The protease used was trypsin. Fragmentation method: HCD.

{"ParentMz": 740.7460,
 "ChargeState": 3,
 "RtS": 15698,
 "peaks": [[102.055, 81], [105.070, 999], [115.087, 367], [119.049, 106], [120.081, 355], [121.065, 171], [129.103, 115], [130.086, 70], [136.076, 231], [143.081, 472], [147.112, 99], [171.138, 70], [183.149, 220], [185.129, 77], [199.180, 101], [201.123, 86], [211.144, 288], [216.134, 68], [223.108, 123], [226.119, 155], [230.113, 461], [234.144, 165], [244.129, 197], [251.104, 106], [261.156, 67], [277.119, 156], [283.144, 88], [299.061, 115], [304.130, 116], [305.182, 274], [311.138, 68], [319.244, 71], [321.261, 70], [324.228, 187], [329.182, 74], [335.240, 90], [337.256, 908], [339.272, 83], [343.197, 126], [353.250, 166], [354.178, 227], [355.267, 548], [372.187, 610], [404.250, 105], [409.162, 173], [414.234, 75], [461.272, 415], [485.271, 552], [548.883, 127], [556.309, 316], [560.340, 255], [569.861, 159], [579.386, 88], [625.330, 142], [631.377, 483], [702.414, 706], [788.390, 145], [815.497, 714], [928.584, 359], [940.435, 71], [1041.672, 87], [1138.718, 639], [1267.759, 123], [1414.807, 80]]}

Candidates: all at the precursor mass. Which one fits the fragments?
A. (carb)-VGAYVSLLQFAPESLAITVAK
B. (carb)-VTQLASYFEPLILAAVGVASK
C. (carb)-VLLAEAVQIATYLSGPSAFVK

B
Match counts for b and y ions: 2 for A, 19 for B and 2 for C.

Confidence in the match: probable
Peak annotations: 102.055 immonium E; 115.087 a1; 120.081 immonium F; 129.103 y1-H2O; 130.086 y1-NH3; 136.076 immonium Y; 143.081 b1; 147.112 y1; 183.149 internal PL-CO; 185.129 internal LA; 211.144 internal PL; 216.134 a2; 223.108 internal SY-CO; 226.119 b2-H2O; 230.113 internal TQ; 234.144 y2; 244.129 b2; 251.104 internal SY; 277.119 internal FE; 283.144 internal YF-CO; 305.182 y3; 311.138 internal YF; 324.228 internal PLI; 343.197 y8-NH3^2; 354.178 b3-H2O; 372.187 b3; 404.250 y4; 414.234 internal TQLA; 461.272 y5; 485.271 b4; 556.309 b5; 560.340 y6; 569.861 y12^2; 579.386 internal PLILAA; 625.330 b6-H2O; 631.377 y7; 702.414 y8; 788.390 b7-H2O; 815.497 y9; 928.584 y10; 1041.672 y11; 1138.718 y12; 1267.759 y13